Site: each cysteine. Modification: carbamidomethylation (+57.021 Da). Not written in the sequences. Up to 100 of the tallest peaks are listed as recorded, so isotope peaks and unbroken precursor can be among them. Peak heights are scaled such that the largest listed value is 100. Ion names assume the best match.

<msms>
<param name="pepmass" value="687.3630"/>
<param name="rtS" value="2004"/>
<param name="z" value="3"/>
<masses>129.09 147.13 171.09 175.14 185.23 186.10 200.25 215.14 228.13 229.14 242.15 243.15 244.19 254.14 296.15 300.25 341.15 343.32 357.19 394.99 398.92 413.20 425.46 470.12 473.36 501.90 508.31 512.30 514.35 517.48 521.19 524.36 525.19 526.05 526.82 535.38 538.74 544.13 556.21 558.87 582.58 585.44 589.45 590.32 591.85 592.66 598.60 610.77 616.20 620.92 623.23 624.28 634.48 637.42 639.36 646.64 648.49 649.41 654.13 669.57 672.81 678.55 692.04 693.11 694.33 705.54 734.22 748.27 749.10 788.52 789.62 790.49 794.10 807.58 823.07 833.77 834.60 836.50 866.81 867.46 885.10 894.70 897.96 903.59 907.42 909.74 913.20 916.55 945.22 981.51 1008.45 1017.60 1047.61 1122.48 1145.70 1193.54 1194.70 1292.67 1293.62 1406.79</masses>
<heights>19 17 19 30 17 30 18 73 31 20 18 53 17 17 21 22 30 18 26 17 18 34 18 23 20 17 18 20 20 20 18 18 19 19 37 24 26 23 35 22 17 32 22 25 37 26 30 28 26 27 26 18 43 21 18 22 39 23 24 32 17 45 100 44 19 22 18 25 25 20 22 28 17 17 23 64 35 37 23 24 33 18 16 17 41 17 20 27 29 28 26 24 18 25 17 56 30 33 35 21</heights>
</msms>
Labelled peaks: 147.13 y1 +K; 590.32 y5; 836.50 y7 +MD; 907.42 y8 +A; 1008.45 y9 +T; 1122.48 y10 +N; 1193.54 y11 +A; 1292.67 y12 +V; 909.74 y17²⁺; 243.15 b2 +IE; 357.19 b3 +N; 867.46 b8; 526.82 b10²⁺ +AN; 678.55 b13²⁺ +TAM; 129.09 y1-H2O; 228.13 y2-H2O; 669.57 b13-H2O²⁺; 215.14 a2; 1194.70 y11 isotope
Match: IENANILVANTAMDTDKVK
How sure: 0.99
Runners-up: none in contention
Chemical formula: C87H150N24O31S; Error: +2.5 ppm; Intensity explained: 24%; Backbone bonds with an ion: 11 of 18; From protein: T-complex protein 1 subunit beta (CCT2, Q940P8); Position in protein: 227-245; Stretches of unproven order: I1-E2, A4-L7, T15-V18

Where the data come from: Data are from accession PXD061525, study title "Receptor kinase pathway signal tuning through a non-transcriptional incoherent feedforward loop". The biological source of the sample is Arabidopsis thaliana. Experimental condition: treatment: mock; material: seedlings; time: 2 h treatment; extract: anti-GFP immunoprecipitate, MAKR5 gel band 60-100 kDa. Protease used: trypsin. The data come from Orbitrap Fusion. The fragment scans are low resolution (about ±0.5 m/z).